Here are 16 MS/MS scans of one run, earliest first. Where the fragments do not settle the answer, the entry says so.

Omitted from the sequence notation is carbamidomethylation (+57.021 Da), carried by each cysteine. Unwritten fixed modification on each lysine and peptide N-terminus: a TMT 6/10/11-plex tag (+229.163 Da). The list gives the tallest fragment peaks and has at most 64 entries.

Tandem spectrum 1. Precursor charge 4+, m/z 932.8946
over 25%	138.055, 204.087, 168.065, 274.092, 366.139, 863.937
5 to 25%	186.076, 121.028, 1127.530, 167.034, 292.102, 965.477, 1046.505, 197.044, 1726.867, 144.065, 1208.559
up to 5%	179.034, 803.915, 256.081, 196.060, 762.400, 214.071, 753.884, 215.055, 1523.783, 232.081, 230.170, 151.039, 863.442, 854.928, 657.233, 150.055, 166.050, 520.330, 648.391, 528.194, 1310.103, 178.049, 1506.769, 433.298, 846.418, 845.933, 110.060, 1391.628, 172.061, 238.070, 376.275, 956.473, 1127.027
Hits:
#1 EGN[Glycan:HexNAc4Hex5NeuAc2]CSVQSGK	0.90
Share of listed intensity explained: 84%
Order not shown by the fragments: E1-V6
Fragment annotation: oxonium HexNAc fragment (138.055); oxonium HexNAc (204.087); oxonium HexNAc-2H2O (168.065); oxonium NeuAc-H2O (274.092); oxonium HexHexNAc (366.139); Y1++ (863.937); oxonium HexNAc-H2O (186.076); Y4++ (1127.530); oxonium NeuAc (292.102); Y2++ (965.477); Y3++ (1046.505); Y1 (1726.867); oxonium HexNAc fragment (144.065); Y5++ (1208.559); Y0++ (762.400); Y0 (1523.783); tag ion (230.170); oxonium HexHexNAcNeuAc (657.233); y3 (520.330); y4 (648.391); oxonium Hex2HexNAc (528.194); y2 (433.298); y1 (376.275)

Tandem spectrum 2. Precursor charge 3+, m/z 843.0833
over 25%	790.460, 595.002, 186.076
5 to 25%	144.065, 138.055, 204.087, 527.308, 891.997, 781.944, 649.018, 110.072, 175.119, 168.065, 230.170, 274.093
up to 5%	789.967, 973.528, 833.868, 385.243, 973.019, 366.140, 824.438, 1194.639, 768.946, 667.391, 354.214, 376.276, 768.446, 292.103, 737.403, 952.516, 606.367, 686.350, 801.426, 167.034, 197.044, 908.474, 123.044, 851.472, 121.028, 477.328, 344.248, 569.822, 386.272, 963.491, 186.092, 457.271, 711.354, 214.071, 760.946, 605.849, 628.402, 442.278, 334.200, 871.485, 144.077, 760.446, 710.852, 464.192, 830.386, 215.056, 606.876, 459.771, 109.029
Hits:
#1 RLETPSPQAPVR and O-linked sugar of composition HexNAc1Hex1NeuAc2 (+947.323 Da), position not fixed by the fragments	0.90
Fragment annotation: Y0++ (790.460); Y1+++ (595.002); oxonium HexNAc-H2O (186.076); oxonium HexNAc fragment (144.065); oxonium HexNAc fragment (138.055); oxonium HexNAc (204.087); Y0+++ (527.308); Y1++ (891.997); y1 (175.119); oxonium HexNAc-2H2O (168.065); tag ion (230.170); oxonium NeuAc-H2O (274.093); oxonium HexHexNAc (366.140); y11 (1194.639); y6 (667.391); y3-NH3 (354.214); oxonium NeuAc (292.103); y7-NH3 (737.403); y9 (952.516); y8 (851.472); b8++ (569.822); b1 (386.272); b6++ (457.271); b3 (628.402); y4 (442.278); y6++ (334.200)

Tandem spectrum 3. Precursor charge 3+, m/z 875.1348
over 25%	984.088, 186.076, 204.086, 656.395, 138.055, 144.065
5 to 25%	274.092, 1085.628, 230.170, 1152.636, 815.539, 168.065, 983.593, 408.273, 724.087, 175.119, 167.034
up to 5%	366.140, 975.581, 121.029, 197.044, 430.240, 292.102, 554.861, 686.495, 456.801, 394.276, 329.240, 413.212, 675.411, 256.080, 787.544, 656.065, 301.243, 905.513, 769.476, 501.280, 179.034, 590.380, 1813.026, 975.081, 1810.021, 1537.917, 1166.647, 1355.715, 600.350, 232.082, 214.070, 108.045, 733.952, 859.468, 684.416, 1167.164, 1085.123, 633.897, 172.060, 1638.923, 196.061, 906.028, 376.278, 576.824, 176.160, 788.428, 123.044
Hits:
#1 VKEPPVASTVAPASR + O-linked sugar of composition HexNAc1Hex1NeuAc1 (+656.228 Da) (site open)	0.90
Fragment annotation: Y0++ (984.088); oxonium HexNAc-H2O (186.076); oxonium HexNAc (204.086); Y0+++ (656.395); oxonium HexNAc fragment (138.055); oxonium HexNAc fragment (144.065); oxonium NeuAc-H2O (274.092); Y1++ (1085.628); tag ion (230.170); y12 (1152.636); b3 (815.539); oxonium HexNAc-2H2O (168.065); b3++ (408.273); Y1+++ (724.087); y1 (175.119); oxonium HexHexNAc (366.140); y4 (430.240); oxonium NeuAc (292.102); b6++ (554.861); b2 (686.495); b4++ (456.801); b1 (329.240); y4-NH3 (413.212); b9-H2O++ (675.411); a3 (787.544); a1 (301.243); b11++ (769.476); y5 (501.280); b7++ (590.380); b11 (1537.917); y6 (600.350); b10++ (733.952); y9 (859.468); b9++ (684.416); b8++ (633.897); y14 (1638.923); y12++ (576.824); y8 (788.428)

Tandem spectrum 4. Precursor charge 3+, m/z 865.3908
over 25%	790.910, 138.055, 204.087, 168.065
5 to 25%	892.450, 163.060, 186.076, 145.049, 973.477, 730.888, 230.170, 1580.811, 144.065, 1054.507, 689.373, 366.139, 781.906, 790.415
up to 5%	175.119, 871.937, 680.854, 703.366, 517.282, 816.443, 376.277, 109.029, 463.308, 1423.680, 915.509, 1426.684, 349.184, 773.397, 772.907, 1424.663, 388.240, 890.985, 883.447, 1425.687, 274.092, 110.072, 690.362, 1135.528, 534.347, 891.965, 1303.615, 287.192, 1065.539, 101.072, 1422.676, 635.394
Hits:
#1 GTEWLVN[Glycan:HexNAc2Hex5]SSR	0.90
Share of listed intensity explained: 80%
Order not shown by the fragments: none
Fragment annotation: Y1++ (790.910); oxonium HexNAc fragment (138.055); oxonium HexNAc (204.087); oxonium HexNAc-2H2O (168.065); Y2++ (892.450); oxonium HexNAc-H2O (186.076); y8-NH3 (973.477); tag ion (230.170); Y1 (1580.811); oxonium HexNAc fragment (144.065); Y4++ (1054.507); Y0++ (689.373); oxonium HexHexNAc (366.139); y1 (175.119); b4 (703.366); b3 (517.282); b5 (816.443); b6 (915.509); y3 (349.184); b2 (388.240); Y5++ (1135.528); b1 (287.192)

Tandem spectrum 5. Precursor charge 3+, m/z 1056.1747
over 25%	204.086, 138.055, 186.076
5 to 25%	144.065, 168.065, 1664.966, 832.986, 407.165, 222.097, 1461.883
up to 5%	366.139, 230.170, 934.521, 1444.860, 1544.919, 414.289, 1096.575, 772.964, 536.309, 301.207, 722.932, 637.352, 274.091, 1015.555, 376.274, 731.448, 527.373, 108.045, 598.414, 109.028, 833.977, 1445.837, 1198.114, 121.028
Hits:
#1 AIIAN[Glycan:HexNAc6Hex3]LTCK	0.90
Share of listed intensity explained: 90%
Order not shown by the fragments: N5-L6
Fragment annotation: oxonium HexNAc (204.086); oxonium HexNAc fragment (138.055); oxonium HexNAc-H2O (186.076); oxonium HexNAc fragment (144.065); oxonium HexNAc-2H2O (168.065); Y1 (1664.966); Y1++ (832.986); Y0 (1461.883); oxonium HexHexNAc (366.139); tag ion (230.170); Y2++ (934.521); b2 (414.289); Y4++ (1096.575); y2 (536.309); b1 (301.207); y3 (637.352); Y3++ (1015.555); y1 (376.274); Y0++ (731.448); b3 (527.373); b4 (598.414)

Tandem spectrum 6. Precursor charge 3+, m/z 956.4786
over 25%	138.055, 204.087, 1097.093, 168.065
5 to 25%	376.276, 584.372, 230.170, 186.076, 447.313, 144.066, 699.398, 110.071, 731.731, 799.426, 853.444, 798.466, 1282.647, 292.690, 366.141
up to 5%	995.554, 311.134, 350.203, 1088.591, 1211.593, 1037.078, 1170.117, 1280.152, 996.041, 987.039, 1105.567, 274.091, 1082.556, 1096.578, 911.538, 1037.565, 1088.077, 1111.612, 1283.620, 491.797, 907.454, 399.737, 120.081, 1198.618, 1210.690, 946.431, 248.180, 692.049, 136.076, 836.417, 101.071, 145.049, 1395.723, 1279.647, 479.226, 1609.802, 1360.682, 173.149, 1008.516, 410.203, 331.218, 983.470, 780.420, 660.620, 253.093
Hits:
#1 TN[Glycan:HexNAc2Hex2Fuc1]STFVEALVDHAK picked at isotope +1	0.90
Share of listed intensity explained: 83%
Order not shown by the fragments: N2-F5, V6-E7, A8-L9
Fragment annotation: oxonium HexNAc fragment (138.055); oxonium HexNAc (204.087); Y1++ (1097.093); oxonium HexNAc-2H2O (168.065); y1 (376.276); y3 (584.372); tag ion (230.170); oxonium HexNAc-H2O (186.076); y2 (447.313); oxonium HexNAc fragment (144.066); y4 (699.398); immonium H (110.071); Y1+++ (731.731); Y2+++ (799.426); Y3+++ (853.444); y5 (798.466); y3++ (292.690); oxonium HexHexNAc (366.141); Y0++ (995.554); y4++ (350.203); Y1+Fuc++ (1170.117); Y3++ 13C (1280.152); y7++ (491.797); Y4+++ (907.454); y5++ (399.737); immonium F (120.081); Y2++ (1198.618); y9 (1210.690); Y3++ (1279.647); Y4++ (1360.682); b7 (1008.516); b1 (331.218); int(DH) (253.093)

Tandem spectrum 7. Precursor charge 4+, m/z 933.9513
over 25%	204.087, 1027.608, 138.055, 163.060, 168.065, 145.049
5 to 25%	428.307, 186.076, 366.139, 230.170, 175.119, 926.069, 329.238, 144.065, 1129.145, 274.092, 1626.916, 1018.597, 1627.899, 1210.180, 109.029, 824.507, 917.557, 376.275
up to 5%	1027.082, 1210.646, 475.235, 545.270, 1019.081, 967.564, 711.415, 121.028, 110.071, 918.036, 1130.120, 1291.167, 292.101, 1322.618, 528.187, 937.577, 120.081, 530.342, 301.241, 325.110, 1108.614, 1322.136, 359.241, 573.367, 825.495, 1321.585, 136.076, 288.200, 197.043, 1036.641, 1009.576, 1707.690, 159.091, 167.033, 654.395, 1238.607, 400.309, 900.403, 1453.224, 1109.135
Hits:
#1 VVPEGILVNQTLAIR with an N-glycan of about 1882 Da, composition not settled	0.90
Fragment annotation: oxonium HexNAc (204.087); y9 (1027.608); oxonium HexNAc fragment (138.055); oxonium HexNAc-2H2O (168.065); b2 (428.307); oxonium HexNAc-H2O (186.076); oxonium HexHexNAc (366.139); tag ion (230.170); y1 (175.119); Y0++ (926.069); b1 (329.238); oxonium HexNAc fragment (144.065); Y2++ (1129.145); oxonium NeuAc-H2O (274.092); Y3++ (1210.180); b6 (824.507); b5 (711.415); oxonium NeuAc (292.101); oxonium Hex2HexNAc (528.187); b7 (937.577); a1 (301.241); y3 (359.241); y5 (573.367); y2 (288.200); b8 (1036.641); b4 (654.395); a2 (400.309)

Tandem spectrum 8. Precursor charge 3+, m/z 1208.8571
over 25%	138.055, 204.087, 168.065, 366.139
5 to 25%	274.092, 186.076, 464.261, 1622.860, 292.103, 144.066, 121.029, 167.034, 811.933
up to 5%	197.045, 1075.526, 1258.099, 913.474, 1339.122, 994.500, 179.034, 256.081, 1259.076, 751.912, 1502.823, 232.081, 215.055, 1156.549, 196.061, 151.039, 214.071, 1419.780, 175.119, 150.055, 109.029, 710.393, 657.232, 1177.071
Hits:
#1 N[Glycan:HexNAc4Hex5NeuAc2]LTSPVDAAFR	0.90
Share of listed intensity explained: 88%
Order not shown by the fragments: N1-D7, A8-F10
Fragment annotation: oxonium HexNAc fragment (138.055); oxonium HexNAc (204.087); oxonium HexNAc-2H2O (168.065); oxonium HexHexNAc (366.139); oxonium NeuAc-H2O (274.092); oxonium HexNAc-H2O (186.076); y4 (464.261); Y1 (1622.860); oxonium NeuAc (292.103); oxonium HexNAc fragment (144.066); Y1++ (811.933); Y4++ (1075.526); Y2++ (913.474); Y3++ (994.500); Y5++ (1156.549); Y0 (1419.780); y1 (175.119); Y0++ (710.393); oxonium HexHexNAcNeuAc (657.232)

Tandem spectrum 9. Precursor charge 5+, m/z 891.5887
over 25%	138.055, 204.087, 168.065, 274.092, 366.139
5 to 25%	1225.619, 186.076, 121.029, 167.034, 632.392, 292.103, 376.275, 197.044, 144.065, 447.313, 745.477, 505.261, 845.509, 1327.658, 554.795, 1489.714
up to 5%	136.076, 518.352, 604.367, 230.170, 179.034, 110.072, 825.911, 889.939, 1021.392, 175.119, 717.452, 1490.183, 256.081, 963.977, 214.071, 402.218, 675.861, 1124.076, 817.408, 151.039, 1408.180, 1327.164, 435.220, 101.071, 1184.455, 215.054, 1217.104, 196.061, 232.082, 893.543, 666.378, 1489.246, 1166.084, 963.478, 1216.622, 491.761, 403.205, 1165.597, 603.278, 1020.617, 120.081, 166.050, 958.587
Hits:
#1 GDTHTQIMQGLGFNLTER with an N-glycan of about 2206 Da, composition not settled, taking the precursor as the M+1 isotope peak	0.90
Fragment annotation: oxonium HexNAc fragment (138.055); oxonium HexNAc (204.087); oxonium HexNAc-2H2O (168.065); oxonium NeuAc-H2O (274.092); oxonium HexHexNAc (366.139); Y1++ (1225.619); oxonium HexNAc-H2O (186.076); oxonium NeuAc (292.103); oxonium HexNAc fragment (144.065); Y2++ 13C (1327.658); tag ion (230.170); immonium H (110.072); y1 (175.119); b16-NH3++ (963.977); b2 (402.218); Y0++ (1124.076); Y1+++ (817.408); Y3++ (1408.180); Y2++ (1327.164); b6++ (435.220); immonium Q (101.071); b16-H2O++ (963.478); b7++ (491.761); immonium F (120.081)

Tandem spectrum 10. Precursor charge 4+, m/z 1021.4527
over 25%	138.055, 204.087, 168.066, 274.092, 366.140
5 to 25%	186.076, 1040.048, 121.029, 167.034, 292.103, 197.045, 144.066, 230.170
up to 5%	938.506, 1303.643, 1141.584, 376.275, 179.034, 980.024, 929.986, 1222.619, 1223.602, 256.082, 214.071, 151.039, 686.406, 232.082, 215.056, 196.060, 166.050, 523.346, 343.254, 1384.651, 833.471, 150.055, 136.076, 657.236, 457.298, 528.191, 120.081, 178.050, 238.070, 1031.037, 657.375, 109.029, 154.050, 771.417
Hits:
#1 LNAENN[Glycan:HexNAc4Hex5NeuAc2]GTFYFK picked at isotope +2	0.90
Share of listed intensity explained: 84%
Order not shown by the fragments: A3-E4, N6-T8
Fragment annotation: oxonium HexNAc fragment (138.055); oxonium HexNAc (204.087); oxonium HexNAc-2H2O (168.066); oxonium NeuAc-H2O (274.092); oxonium HexHexNAc (366.140); oxonium HexNAc-H2O (186.076); Y1++ (1040.048); oxonium NeuAc (292.103); oxonium HexNAc fragment (144.066); tag ion (230.170); Y0++ (938.506); Y4++ (1303.643); Y2++ (1141.584); y1 (376.275); Y3++ (1222.619); y3 (686.406); y2 (523.346); b1 (343.254); Y5++ (1384.651); y4 (833.471); immonium Y (136.076); oxonium HexHexNAcNeuAc (657.236); b2 (457.298); oxonium Hex2HexNAc (528.191); immonium F (120.081); b4 (657.375); b5 (771.417)

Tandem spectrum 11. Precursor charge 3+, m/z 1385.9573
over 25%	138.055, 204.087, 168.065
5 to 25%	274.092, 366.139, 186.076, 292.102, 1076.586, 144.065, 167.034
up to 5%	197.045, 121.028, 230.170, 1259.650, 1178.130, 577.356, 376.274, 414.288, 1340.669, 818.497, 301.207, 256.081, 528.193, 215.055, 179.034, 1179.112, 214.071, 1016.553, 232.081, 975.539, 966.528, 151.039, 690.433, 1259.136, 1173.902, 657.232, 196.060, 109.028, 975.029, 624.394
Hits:
#1 ALYLQYTN[Glycan:HexNAc4Hex5NeuAc2]ETFK picked at isotope +2	0.90
Share of listed intensity explained: 91%
Order not shown by the fragments: Y6-E9, T10-F11
Fragment annotation: oxonium HexNAc fragment (138.055); oxonium HexNAc (204.087); oxonium HexNAc-2H2O (168.065); oxonium NeuAc-H2O (274.092); oxonium HexHexNAc (366.139); oxonium HexNAc-H2O (186.076); oxonium NeuAc (292.102); Y1++ (1076.586); oxonium HexNAc fragment (144.065); tag ion (230.170); y8 (1259.650); Y2++ (1178.130); b3 (577.356); y1 (376.274); b2 (414.288); b5 (818.497); b1 (301.207); oxonium Hex2HexNAc (528.193); Y0++ 13C (975.539); b4 (690.433); Y3++ (1259.136); oxonium HexHexNAcNeuAc (657.232); Y0++ (975.029); y3 (624.394)

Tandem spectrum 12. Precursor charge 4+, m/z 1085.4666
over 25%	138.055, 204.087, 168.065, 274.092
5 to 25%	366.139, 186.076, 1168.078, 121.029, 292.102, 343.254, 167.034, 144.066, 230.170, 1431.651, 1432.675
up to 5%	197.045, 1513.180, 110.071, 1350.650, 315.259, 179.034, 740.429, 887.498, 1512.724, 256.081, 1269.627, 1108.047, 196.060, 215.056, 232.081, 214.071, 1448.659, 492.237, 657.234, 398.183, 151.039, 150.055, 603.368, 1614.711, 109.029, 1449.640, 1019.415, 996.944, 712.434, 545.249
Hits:
#1 IPYHFPIEFPEEDN[Glycan:HexNAc4Hex5NeuAc2]R picked at isotope +2	0.90
Share of listed intensity explained: 86%
Order not shown by the fragments: P2-Y3, P6-R15
Fragment annotation: oxonium HexNAc fragment (138.055); oxonium HexNAc (204.087); oxonium HexNAc-2H2O (168.065); oxonium NeuAc-H2O (274.092); oxonium HexHexNAc (366.139); oxonium HexNAc-H2O (186.076); Y1++ (1168.078); oxonium NeuAc (292.102); b1 (343.254); oxonium HexNAc fragment (144.066); tag ion (230.170); Y4++ (1431.651); immonium H (110.071); Y3++ (1350.650); a1 (315.259); b4 (740.429); b5 (887.498); Y5++ (1512.724); Y2++ (1269.627); oxonium HexHexNAcNeuAc (657.234); int(PYH) (398.183); b3 (603.368); a4 (712.434); int(PYHF) (545.249)

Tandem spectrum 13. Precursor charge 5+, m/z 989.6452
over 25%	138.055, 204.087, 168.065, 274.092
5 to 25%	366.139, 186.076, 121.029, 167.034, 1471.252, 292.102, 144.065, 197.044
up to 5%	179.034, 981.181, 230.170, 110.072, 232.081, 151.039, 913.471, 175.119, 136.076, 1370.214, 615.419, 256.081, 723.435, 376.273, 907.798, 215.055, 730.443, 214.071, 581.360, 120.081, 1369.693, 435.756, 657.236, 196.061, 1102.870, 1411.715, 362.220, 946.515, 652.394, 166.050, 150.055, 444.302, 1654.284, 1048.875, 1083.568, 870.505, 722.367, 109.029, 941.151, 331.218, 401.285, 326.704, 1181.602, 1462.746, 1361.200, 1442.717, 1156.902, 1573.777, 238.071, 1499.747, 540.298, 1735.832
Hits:
#1 TIHAAFFYFDVN[Glycan:HexNAc4Hex5NeuAc2]HTDDTILLR picked at isotope +1	0.90
Share of listed intensity explained: 82%
Order not shown by the fragments: F7-F9, V11-N12, T14-D15, T17-I18
Fragment annotation: oxonium HexNAc fragment (138.055); oxonium HexNAc (204.087); oxonium HexNAc-2H2O (168.065); oxonium NeuAc-H2O (274.092); oxonium HexHexNAc (366.139); oxonium HexNAc-H2O (186.076); Y1++ (1471.252); oxonium NeuAc (292.102); oxonium HexNAc fragment (144.065); Y1+++ (981.181); tag ion (230.170); immonium H (110.072); Y0+++ (913.471); y1 (175.119); immonium Y (136.076); y5 (615.419); b5 (723.435); y6 (730.443); b3 (581.360); immonium F (120.081); Y0++ (1369.693); b6++ (435.756); oxonium HexHexNAcNeuAc (657.236); Y3+++ (1102.870); y12 (1411.715); b5++ (362.220); y8 (946.515); b4 (652.394); b2 (444.302); Y2+++ (1048.875); y9 (1083.568); b6 (870.505); b1 (331.218); y3 (401.285); b4++ (326.704); b10 (1442.717); Y4+++ (1156.902)

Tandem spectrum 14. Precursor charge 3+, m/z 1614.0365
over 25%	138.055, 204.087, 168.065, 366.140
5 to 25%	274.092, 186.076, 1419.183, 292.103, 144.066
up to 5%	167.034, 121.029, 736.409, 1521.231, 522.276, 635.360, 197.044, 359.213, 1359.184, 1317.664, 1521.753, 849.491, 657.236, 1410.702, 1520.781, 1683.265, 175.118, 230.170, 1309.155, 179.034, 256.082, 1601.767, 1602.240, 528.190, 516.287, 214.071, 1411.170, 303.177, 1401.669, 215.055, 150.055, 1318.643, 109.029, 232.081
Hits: unknown

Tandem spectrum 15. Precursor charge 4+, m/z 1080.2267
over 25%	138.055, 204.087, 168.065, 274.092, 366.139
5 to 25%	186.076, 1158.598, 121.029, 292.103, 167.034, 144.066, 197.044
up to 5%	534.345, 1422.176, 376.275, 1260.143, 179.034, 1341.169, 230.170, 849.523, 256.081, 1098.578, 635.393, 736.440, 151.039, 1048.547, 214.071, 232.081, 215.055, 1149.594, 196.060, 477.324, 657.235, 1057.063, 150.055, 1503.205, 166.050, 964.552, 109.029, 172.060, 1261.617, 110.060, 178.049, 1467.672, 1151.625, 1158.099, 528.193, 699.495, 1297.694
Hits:
#1 GN[Glycan:HexNAc4Hex5NeuAc2]QTWFWDLTTGTK	0.90
Share of listed intensity explained: 84%
Order not shown by the fragments: G1-W5, F6-W7
Fragment annotation: oxonium HexNAc fragment (138.055); oxonium HexNAc (204.087); oxonium HexNAc-2H2O (168.065); oxonium NeuAc-H2O (274.092); oxonium HexHexNAc (366.139); oxonium HexNAc-H2O (186.076); Y1++ (1158.598); oxonium NeuAc (292.103); oxonium HexNAc fragment (144.066); y3 (534.345); y1 (376.275); Y2++ (1260.143); Y3++ (1341.169); tag ion (230.170); y6 (849.523); y4 (635.393); y5 (736.440); y2 (477.324); oxonium HexHexNAcNeuAc (657.235); Y0++ (1057.063); Y5++ (1503.205); y7 (964.552); oxonium Hex2HexNAc (528.193); y9 (1297.694)

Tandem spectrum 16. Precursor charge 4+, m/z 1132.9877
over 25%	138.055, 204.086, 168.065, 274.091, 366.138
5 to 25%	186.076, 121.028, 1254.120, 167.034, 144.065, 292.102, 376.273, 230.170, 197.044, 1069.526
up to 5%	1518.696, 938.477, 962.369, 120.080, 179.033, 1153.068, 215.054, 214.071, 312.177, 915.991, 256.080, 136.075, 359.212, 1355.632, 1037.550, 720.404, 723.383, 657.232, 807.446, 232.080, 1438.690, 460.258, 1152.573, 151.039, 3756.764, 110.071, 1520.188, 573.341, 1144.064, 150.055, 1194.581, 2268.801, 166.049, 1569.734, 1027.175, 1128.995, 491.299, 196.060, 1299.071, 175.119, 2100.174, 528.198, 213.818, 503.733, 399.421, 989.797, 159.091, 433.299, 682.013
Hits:
#1 ETLFSMMPGLNMTMDK with an N-glycan of about 2223 Da, composition not settled, taking the precursor as the M+2 isotope peak	0.90
Fragment annotation: oxonium HexNAc fragment (138.055); oxonium HexNAc (204.086); oxonium HexNAc-2H2O (168.065); oxonium HexHexNAc (366.138); oxonium HexNAc-H2O (186.076); Y1++ (1254.120); oxonium HexNAc fragment (144.065); y1 (376.273); tag ion (230.170); b7 (1069.526); b6 (938.477); immonium F (120.080); Y0++ 13C (1153.068); b1 (359.212); Y2++ (1355.632); b4 (720.404); y4 (723.383); b5 (807.446); b2 (460.258); Y0++ (1152.573); b3 (573.341); y2 (491.299); oxonium Hex2HexNAc (528.198)

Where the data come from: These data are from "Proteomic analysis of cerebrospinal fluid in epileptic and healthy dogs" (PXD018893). Derived from Canis lupus familiaris. Cerebrospinal fluid proteomes of healthy dogs, dogs with idiopathic epilepsy with or without antiepileptic medication, and dogs with seizures due to structural brain abnormalities were compared. Individual samples were TMT-labelled and multiplexed with a pooled internal standard. CSF proteins (35 µg) reduced, alkylated, acetone-precipitated, trypsin-digested, TMT sixplex labelled with pooled internal standard; nanoLC on 50 cm PepMap C18, 120 min gradient, Q Exactive Plus positive mode DDA Top8 with HCD. Sample conditions: material: cerebrospinal fluid. The digestion used trypsin. MS used: Q Exactive Plus.